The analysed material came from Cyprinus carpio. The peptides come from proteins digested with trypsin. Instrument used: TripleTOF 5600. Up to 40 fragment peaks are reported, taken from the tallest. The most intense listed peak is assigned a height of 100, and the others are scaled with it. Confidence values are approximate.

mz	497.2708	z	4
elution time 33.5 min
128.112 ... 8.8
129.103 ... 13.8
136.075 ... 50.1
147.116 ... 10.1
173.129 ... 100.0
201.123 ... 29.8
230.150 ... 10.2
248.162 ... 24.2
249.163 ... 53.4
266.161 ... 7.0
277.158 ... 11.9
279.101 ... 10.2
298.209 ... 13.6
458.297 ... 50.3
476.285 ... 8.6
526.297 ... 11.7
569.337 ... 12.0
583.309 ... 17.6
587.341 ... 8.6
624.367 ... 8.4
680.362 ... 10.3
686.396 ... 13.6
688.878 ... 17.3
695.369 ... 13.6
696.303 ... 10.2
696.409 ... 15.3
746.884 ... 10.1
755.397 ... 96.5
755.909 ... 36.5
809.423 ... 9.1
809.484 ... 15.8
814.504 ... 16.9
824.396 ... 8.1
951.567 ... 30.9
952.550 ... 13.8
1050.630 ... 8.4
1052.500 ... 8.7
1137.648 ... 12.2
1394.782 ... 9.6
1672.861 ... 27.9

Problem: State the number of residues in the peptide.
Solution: It has 17 residues.

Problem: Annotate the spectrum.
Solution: 173.129 (a2); 755.397 (y13++); 458.297 (y4); 136.075 (imm Y); 951.567 (y8); 201.123 (b2); 1672.861 (y14); 248.162 (y2); 688.878 (y12-H2O++); 814.504 (y7); 129.103 (y1-H2O); 686.396 (y6); 1137.648 (y10); 569.337 (y10++); 230.150 (y2-H2O); 746.884 (y13-NH3++); 1394.782 (y12); 476.285 (y8++); 587.341 (y5); 624.367 (y11-H2O++); 1050.630 (y9); 266.161 (int. HK)

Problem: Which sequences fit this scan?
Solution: SILYDEQSVHKVEPITK - 0.99

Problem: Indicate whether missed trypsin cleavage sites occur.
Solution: The enzyme failed to cut after K11, giving a count of 1.